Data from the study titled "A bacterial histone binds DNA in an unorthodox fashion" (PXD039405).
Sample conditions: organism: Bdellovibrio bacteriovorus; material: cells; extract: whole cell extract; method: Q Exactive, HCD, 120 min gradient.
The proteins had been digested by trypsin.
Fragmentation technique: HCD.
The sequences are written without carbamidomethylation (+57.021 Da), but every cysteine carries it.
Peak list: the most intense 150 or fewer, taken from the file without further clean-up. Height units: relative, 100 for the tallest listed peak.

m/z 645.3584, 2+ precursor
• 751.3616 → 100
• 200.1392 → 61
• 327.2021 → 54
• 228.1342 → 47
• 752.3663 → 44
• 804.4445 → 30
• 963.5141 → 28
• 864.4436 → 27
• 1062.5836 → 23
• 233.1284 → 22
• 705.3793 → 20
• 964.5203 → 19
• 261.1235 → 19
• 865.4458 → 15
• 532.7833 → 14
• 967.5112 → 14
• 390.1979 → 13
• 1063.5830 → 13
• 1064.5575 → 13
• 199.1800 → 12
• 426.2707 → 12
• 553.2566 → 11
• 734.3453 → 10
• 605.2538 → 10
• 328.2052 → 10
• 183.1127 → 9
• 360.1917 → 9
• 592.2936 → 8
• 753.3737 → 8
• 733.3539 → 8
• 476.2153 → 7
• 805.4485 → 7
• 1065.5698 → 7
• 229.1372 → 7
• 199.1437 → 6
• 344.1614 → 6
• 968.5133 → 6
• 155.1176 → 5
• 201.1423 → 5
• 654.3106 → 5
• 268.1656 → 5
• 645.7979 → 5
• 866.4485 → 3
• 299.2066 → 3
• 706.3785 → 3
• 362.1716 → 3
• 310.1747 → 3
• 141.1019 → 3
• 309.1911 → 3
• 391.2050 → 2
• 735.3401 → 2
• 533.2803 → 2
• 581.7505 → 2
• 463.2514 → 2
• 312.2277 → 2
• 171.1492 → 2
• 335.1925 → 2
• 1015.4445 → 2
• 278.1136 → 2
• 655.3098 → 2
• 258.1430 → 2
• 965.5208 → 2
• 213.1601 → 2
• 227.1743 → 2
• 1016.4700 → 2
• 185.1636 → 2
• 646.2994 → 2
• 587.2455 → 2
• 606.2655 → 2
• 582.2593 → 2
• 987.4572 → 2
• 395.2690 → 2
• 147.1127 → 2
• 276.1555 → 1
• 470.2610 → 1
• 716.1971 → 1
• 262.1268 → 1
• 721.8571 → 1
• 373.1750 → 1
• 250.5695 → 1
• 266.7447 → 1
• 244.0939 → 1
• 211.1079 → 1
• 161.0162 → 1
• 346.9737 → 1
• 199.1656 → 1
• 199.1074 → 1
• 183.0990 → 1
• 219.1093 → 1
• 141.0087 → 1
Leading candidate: NLVVIPTYNEK, probability 99%
Molecular formula: C59H96N14O18
Calculated monoisotopic mass: 1288.7027 Da
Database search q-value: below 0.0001
Protein: Dolichyl-phosphate beta-D-mannosyltransferase (B9G79_11055, A0A1Z3N9E8)
Location: 3-13
Species: Bdellovibrio bacteriovorus
Residues whose order the peaks leave open: N1-L2
Identified fragments: 147.1127 = y1+; 276.1555 = y2+; 390.1979 = y3+; 553.2566 = y4+; 654.3106 = y5+; 751.3616 = y6+; 864.4436 = y7+; 963.5141 = y8+; 1062.5836 = y9+; 228.1342 = b2+; 327.2021 = b3+; 426.2707 = b4+; 258.1430 = y2-H2O+; 373.1750 = y3-NH3+; 733.3539 = y6-H2O+; 211.1079 = b2-NH3+; 309.1911 = b3-H2O+; 310.1747 = b3-NH3+; 200.1392 = a2+; 299.2066 = a3+; 171.1492 = internal VV-CO; 185.1636 = internal LV-CO; 199.1074 = internal PT; 199.1437 = internal VV; 213.1601 = internal LV; 244.0939 = internal NE; 278.1136 = internal YN; 312.2277 = internal LVV; 344.1614 = internal PTY-H2O; 362.1716 = internal PTY; 476.2153 = internal PTYN; 605.2538 = internal PTYNE; 201.1423 = a2+ iso1; 229.1372 = b2+ iso1; 328.2052 = b3+ iso1; 391.2050 = y3+ iso1; 655.3098 = y5+ iso1; 752.3663 = y6+ iso1; 753.3737 = y6+ iso2; 865.4458 = y7+ iso1; 866.4485 = y7+ iso2; 964.5203 = y8+ iso1; 965.5208 = y8+ iso2; 1063.5830 = y9+ iso1